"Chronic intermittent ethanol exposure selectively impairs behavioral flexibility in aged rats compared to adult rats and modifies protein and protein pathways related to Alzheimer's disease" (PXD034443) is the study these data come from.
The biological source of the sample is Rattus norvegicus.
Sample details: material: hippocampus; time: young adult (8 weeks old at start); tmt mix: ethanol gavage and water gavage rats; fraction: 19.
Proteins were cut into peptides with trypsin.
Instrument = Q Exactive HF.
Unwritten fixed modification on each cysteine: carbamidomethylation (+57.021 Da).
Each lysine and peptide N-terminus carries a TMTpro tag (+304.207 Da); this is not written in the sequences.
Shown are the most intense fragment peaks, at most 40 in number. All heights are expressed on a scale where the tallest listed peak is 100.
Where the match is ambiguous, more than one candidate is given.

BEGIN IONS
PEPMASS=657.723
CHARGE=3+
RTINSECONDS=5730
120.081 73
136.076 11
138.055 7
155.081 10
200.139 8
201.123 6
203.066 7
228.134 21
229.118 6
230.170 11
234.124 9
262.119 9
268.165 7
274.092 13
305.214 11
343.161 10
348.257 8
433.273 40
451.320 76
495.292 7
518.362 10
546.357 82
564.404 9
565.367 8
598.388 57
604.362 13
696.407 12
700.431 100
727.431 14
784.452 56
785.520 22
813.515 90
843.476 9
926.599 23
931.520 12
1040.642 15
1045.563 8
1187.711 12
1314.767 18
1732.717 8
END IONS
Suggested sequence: QLPGLLNFGEFK
Confidence in the match: confident
Elemental formula: C81[13C]14H149N17[15N]4O23
Calculated monoisotopic mass: 1970.1486 Da
Share of listed intensity explained: 83%
Bond coverage: 10 of 11
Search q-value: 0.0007
Source protein: Chloride channel protein (Clcn6, A6IU39)
Precursor neutral mass: 1970.147 Da
Residues the ladder does not order: P3-G4
Marked peaks:
b(4): 700.43
b(5): 813.52
b(2): 546.36
y(1): 451.32
imm(F): 120.08
y(2): 598.39
y(4): 784.45
b(1): 433.27
b(6): 926.60
a(5): 785.52
internal-LN: 228.13
b(7): 1040.64
y(3): 727.43
y(5): 931.52
b(8): 1187.71
tag ion: 305.21
a(2): 518.36
internal-PG: 155.08
internal-NF-CO: 234.12
internal-NF: 262.12
y(6): 1045.56
internal-LN-CO: 200.14
internal-LPG: 268.17
internal-PGLLN: 495.29